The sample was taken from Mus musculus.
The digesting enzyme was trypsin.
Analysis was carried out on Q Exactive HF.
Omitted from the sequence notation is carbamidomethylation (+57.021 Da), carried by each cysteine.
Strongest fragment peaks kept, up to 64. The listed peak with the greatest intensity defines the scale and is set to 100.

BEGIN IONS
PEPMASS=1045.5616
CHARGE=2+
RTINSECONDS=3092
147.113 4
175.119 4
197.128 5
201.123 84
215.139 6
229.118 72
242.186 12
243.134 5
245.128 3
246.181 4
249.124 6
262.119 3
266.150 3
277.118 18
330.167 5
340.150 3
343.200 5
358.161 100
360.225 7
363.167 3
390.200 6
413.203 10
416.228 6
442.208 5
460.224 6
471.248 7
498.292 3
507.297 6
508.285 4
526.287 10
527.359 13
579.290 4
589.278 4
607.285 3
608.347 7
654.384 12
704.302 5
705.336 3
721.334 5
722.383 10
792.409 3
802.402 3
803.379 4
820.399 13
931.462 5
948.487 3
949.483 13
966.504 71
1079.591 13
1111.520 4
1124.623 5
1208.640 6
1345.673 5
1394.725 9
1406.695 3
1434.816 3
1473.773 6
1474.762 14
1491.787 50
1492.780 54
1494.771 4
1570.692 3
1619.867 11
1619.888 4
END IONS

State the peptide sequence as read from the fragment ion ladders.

A neutral mass of 2089.109 Da follows from the precursor at m/z 1045.5616 with charge 2+.

The y series goes from the C-terminus, and its starting value is water plus a proton (19.018):
y1 147.113: +128.095 = K
y2 246.181: +99.068 = V
y3 360.225: +114.044 = N
y4 507.297: +147.072 = F
y5 608.347: +101.050 = T
y6 722.383: +114.036 = N
y8 966.504: +244.121 = possibly F + P, or L/I + M
y9 1079.591: +113.087 = L/I
y10 1208.640: +129.049 = E
y 1394.725: +186.085 = possibly W, or S + V
y 1491.787: +97.062 = P
y 1619.888: +128.101 = K
Interval from the last y ion to the full peptide (MH+): 470.23 = a gap that this step does not resolve

b series, N-terminal end first, starting from the mass of a proton (1.007):
b2 229.118: +228.111 = possibly D + L/I, or E + V, or M + P
b3 358.161: +129.043 = E
b4 471.248: +113.087 = L/I
b 1124.623: +653.375 = a gap that this step does not resolve

So far the sequence reads <228.111>ELKP<186.085>EL<244.121>NTFNVK, with masses in place of the unread parts. Leu and Ile weigh the same, so both are written L.

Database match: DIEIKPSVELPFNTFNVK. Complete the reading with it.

- DI: calculated 228.111, observed 228.111
- SV: calculated 186.100, observed 186.085
- PF: calculated 244.121, observed 244.121
Calculated mass 2089.110 Da; observed 2089.109 Da.

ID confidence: 99%
Fragment annotation: 147.113 (y1), 201.123 (a2), 215.139 (int IE-CO), 229.118 (b2), 242.186 (int IK), 243.134 (int IE), 245.128 (int PF), 246.181 (y2), 249.124 (int TF), 262.119 (int FN), 330.167 (a3), 340.150 (b3-H2O), 343.200 (y3-NH3), 358.161 (b3), 360.225 (y3), 363.167 (int FNT), 413.203 (int PSVE), 471.248 (b4), 507.297 (y4), 526.287 (int PSVEL), 607.285 (int PFNTF), 608.347 (y5), 721.334 (int PFNTFN), 722.383 (y6), 948.487 (y8-H2O), 949.483 (y8-NH3), 966.504 (y8), 1079.591 (y9), 1124.623 (b10), 1208.640 (y10), 1394.725 (y12), 1473.773 (y13-H2O), 1474.762 (y13-NH3), 1491.787 (y13), 1492.780 (y13 isotope), 1619.888 (y14)